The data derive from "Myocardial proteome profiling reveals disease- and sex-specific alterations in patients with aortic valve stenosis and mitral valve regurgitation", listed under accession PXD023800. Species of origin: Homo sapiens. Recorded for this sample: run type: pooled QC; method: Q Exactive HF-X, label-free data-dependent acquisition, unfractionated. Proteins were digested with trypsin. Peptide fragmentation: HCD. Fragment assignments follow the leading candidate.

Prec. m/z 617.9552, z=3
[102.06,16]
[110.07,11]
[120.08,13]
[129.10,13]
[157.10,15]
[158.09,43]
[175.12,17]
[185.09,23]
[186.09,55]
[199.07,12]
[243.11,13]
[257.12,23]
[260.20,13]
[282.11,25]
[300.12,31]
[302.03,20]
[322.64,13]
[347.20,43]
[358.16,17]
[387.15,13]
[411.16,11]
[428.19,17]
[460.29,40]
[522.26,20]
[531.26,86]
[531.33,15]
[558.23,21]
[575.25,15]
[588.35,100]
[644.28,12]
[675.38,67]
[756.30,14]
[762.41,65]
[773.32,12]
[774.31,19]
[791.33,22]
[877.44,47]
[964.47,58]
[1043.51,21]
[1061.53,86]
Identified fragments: 175.12 y1 +R, 347.20 y3 +TA, 460.29 y4 +I, 531.33 y5 +A, 588.35 y6 +G, 675.38 y7 +S, 762.41 y8 +S, 877.44 y9 +D, 964.47 y10 +S, 1061.53 y11 +P, 531.26 y11 2+, 186.09 b2 +NA, 257.12 b3 +A, 428.19 b5 +GN, 575.25 b6 +F, 791.33 b8 +SE, 1043.51 y11-H2O, 522.26 y11-H2O 2+, 411.16 b5-NH3, 558.23 b6-NH3, 644.28 b7-H2O, 773.32 b8-H2O, 774.31 b8-NH3, 158.09 a2, 157.10 int PS-CO, 185.09 int PS, 243.11 int AGN, 282.11 int PSD-H2O, 300.12 int PSD, 387.15 int PSDS, 102.06 immonium E, 120.08 immonium F
First choice: NAAGNFSEPSDSSGAITAR
Confidence: high, 99%
Chemical formula: C75H118N24O31; Theoretical neutral mass: 1850.8395 Da; Precursor error: +2.3 ppm; Bond coverage: 14 of 18; Source protein: Titin (TTN, Q8WZ42); Taxon: Homo sapiens